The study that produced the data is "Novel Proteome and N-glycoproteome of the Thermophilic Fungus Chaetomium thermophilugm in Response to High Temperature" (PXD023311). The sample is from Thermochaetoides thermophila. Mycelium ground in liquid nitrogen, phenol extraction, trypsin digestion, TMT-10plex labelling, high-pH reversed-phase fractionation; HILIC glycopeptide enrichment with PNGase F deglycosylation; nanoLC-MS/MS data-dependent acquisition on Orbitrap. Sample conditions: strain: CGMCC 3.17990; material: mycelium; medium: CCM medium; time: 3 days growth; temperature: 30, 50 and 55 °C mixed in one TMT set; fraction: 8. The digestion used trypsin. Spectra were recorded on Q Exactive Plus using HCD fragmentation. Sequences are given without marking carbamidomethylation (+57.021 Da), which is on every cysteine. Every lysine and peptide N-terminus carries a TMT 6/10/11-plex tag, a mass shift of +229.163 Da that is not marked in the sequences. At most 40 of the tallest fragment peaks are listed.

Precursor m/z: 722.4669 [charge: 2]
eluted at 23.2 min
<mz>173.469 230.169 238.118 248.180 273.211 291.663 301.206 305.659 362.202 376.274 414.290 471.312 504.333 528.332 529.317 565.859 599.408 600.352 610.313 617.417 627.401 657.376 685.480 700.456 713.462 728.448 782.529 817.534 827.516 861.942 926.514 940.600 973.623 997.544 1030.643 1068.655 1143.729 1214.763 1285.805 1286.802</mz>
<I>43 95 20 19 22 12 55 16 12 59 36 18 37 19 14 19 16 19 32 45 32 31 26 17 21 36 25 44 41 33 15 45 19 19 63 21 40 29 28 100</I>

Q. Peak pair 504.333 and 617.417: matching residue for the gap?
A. A gap of 113.084 fits leucine or isoleucine (L/I), residue mass 113.084.

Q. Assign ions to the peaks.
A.
376.274,y1
504.333,y2
617.417,y3
817.534,y5
973.623,y7
1030.643,y8
1143.729,y9
301.206,b1
414.290,b2
471.312,b3
528.332,b4
627.401,b5
728.448,b6
827.516,b7
940.600,b8
1068.655,b9
599.408,y3-18
273.211,a1
700.456,a6
713.462,precursor-18(2+)
230.169,tag ion

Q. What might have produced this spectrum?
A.
  ALGGVTVLQK: 99%

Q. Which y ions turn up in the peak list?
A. y1, y2, y3, y5, y7, y8 and y9.

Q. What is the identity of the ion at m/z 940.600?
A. The ion b8 gives the peak at m/z 940.600; it corresponds to the first 8 residues (ALGGVTVL), charge 1+.